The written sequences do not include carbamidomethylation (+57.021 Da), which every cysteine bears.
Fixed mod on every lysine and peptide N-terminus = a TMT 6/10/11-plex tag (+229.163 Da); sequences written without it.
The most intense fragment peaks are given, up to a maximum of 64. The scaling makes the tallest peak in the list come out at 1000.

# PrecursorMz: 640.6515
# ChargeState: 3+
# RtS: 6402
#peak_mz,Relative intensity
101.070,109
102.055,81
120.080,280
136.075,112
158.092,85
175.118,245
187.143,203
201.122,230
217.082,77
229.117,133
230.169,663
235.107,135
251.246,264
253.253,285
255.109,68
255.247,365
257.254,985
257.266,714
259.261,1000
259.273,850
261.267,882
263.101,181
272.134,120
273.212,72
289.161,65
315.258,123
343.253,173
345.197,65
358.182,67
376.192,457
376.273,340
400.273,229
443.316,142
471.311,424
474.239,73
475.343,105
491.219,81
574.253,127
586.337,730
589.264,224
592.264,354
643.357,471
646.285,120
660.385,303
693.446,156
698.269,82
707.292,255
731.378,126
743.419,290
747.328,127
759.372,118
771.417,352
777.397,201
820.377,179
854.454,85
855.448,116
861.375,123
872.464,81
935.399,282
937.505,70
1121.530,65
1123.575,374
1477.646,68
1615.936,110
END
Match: IGAN[+0.9840]GQTIDIDTN[+0.9840]SNR
Assignment confidence: 99%
Modified residues: deamidation on N4 and deamidation on N13; Elemental formula: C75[13C]4H131N22[15N]O32; Theoretical neutral mass: 1918.9435 Da; Precursor mass error: -5.6 ppm; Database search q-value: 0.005; Taxon: Mytilus galloprovincialis; Residues the ladder does not order: none
Peak annotations:
y1	175.118
y2	289.161
y3	376.192
y4	491.219
y5	592.264
y6	707.292
y7	820.377
y8	935.399
b1	343.253
b2	400.273
b3	471.311
b4	586.337
b5	643.357
b6	771.417
b7	872.464
y1-NH3	158.092
y2-NH3	272.134
y3-H2O	358.182
y5-H2O	574.253
b7-H2O	854.454
a1	315.258
a3	443.316
a6	743.419
imm Q	101.070
tag ion	230.169

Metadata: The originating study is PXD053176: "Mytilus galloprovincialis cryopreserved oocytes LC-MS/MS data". Source organism: Mytilus galloprovincialis. Experimental condition: material: oocytes; multiplexed conditions: seawater control, DMSO 1.5 M, ethylene glycol 1.5 M, each cryoprotectant with flash freezing or monitored slow freezing; fraction: 1. enzyme=trypsin. The peptides were measured on LTQ Orbitrap Elite.